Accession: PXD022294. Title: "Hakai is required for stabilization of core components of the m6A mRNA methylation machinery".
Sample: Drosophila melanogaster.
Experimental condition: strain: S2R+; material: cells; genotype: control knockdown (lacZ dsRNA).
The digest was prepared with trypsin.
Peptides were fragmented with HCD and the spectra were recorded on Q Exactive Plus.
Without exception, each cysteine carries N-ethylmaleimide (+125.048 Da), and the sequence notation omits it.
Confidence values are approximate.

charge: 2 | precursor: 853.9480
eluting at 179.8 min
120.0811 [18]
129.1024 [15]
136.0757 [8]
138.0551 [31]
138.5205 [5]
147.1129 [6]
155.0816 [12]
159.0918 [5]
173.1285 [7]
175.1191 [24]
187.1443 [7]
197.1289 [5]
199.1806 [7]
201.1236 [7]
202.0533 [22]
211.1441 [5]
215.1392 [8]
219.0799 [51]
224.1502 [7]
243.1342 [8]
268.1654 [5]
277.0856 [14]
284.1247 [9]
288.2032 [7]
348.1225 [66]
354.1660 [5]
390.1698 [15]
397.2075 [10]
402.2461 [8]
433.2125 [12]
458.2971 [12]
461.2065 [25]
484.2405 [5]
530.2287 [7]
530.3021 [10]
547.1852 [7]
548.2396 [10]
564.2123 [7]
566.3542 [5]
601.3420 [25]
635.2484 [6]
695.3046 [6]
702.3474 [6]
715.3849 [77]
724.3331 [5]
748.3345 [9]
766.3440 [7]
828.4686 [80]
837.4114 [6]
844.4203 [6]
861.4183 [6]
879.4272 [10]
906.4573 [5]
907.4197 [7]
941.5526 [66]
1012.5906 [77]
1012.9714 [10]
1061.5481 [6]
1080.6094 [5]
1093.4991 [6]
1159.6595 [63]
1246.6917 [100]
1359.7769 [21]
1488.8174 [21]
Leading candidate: AM(+15.99)ELSFALINAQNIR 0.99
Elemental formula: C74H123N21O23S | Calculated mass: 1705.8821 Da | Mass error: -0.4 ppm | Bond coverage: 13 of 14 | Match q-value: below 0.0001 | Organism: Drosophila melanogaster | Measured neutral mass: 1705.881 Da | Residues the ladder does not order: A1-M2
Peak identities: 175.1191: y1 | 288.2032: y2 | 402.2461: y3 | 530.3021: y4 | 601.3420: y5 | 715.3849: y6 | 828.4686: y7 | 941.5526: y8 | 1012.5906: y9 | 1159.6595: y10 | 1246.6917: y11 | 1359.7769: y12 | 1488.8174: y13 | 219.0799: b2 | 348.1225: b3 | 461.2065: b4 | 548.2396: b5 | 695.3046: b6 | 766.3440: b7 | 879.4272: b8 | 155.0816: b2-64 | 284.1247: b3-64 | 397.2075: b4-64 | 484.2405: b5-64 | 530.2287: b5-18 | 702.3474: b7-64 | 748.3345: b7-18 | 861.4183: b8-18 | 433.2125: a4 | 173.1285: int LS-28 | 201.1236: int LS | 215.1392: int EL-28 | 243.1342: int EL | 277.0856: int M(+15.99)E | 390.1698: int M(+15.99)EL | 120.0811: Imm-F